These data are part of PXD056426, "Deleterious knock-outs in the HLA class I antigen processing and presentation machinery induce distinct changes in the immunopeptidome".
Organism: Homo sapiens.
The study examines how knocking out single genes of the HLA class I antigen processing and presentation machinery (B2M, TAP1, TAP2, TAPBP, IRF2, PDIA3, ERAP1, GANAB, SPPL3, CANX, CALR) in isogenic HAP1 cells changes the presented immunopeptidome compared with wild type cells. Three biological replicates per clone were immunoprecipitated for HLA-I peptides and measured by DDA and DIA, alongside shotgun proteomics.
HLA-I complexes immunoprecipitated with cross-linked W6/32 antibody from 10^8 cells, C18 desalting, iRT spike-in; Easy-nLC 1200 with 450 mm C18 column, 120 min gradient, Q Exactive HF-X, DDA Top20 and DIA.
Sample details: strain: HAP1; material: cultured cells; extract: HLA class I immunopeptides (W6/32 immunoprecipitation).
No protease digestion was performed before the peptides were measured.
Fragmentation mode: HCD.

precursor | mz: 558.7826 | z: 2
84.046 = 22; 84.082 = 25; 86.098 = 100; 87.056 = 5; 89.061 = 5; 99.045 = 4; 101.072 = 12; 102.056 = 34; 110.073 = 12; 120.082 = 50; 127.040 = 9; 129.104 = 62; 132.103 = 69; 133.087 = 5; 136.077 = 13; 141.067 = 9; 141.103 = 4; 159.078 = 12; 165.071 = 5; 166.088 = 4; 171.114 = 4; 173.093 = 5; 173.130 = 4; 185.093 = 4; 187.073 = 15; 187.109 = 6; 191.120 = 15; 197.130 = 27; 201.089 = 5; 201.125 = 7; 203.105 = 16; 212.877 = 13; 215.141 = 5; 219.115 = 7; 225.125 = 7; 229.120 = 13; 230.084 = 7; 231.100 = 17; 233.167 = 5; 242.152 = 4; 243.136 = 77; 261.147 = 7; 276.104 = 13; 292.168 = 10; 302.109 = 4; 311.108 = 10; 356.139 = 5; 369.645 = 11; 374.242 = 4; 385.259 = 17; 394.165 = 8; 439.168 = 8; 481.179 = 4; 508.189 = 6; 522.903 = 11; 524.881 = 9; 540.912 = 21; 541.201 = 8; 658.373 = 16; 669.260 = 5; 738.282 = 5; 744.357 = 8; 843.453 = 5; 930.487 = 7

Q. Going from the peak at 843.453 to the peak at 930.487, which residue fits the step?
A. The separation is 87.034, consistent with serine (S) at residue mass 87.032.

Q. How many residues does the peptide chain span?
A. Its length is 10 residues.

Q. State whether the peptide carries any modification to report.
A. No modification to report.

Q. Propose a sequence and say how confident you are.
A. GESGQSWPRL 99%

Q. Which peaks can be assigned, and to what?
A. imm. E-H2O 84.046, imm. L/I 86.098, imm. Q 101.072, imm. E 102.056, y1 132.103, a2 159.078, b2 187.073, y3 385.259, y5 658.373, y7 843.453, y8 930.487

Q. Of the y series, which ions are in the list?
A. y1, y3, y5, y7 and y8.

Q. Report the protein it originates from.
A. Prostaglandin E synthase 3 (PTGES3, Q15185), residues 80 to 89.

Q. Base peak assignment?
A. m/z 86.098 represents imm. L/I, namely the immonium ion of leucine or isoleucine.